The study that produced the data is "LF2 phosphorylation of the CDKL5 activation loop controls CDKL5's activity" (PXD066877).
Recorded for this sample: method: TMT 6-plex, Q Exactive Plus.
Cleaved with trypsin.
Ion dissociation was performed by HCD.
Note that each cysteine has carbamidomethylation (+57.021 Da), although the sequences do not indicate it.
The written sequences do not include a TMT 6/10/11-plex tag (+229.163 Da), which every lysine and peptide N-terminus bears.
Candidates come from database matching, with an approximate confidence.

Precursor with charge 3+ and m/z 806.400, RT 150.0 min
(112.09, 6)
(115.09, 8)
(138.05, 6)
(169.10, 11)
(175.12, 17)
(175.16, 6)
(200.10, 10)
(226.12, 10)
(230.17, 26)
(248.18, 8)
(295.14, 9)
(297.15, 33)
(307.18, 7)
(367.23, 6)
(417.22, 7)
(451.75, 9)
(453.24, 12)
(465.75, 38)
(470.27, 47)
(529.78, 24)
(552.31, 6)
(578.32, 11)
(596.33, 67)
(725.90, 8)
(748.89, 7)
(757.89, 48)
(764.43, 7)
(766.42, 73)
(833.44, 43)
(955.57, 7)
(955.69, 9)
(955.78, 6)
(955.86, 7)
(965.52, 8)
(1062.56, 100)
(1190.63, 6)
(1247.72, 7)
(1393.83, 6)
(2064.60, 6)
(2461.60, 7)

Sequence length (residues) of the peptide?
It contains 21 residues.

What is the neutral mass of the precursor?
Taking the proton mass 1.00728 off the m/z and then multiplying by 3 gives 2416.178 Da.

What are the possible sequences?
HAGTPAS[Phospho]PQAQPAQPAQPPTR
P(correct): 0.99
Other contenders: nothing close

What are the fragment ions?
ion	m/z
immonium R-NH3	112.09
PA internal	169.10
y1	175.12
QA internal	200.10
PQ internal	226.12
cleaved tag	230.17
PQA internal	297.15
b1	367.23
b7-H3PO4++	417.22
y4-NH3	453.24
b8-H3PO4++	465.75
y4	470.27
b9-H3PO4++	529.78
b4-H2O	578.32
b4	596.33
b6	764.43
y7	766.42
b7-H3PO4	833.44
y9	965.52
y10	1062.56
y11	1190.63

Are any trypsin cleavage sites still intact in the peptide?
No missed cleavages.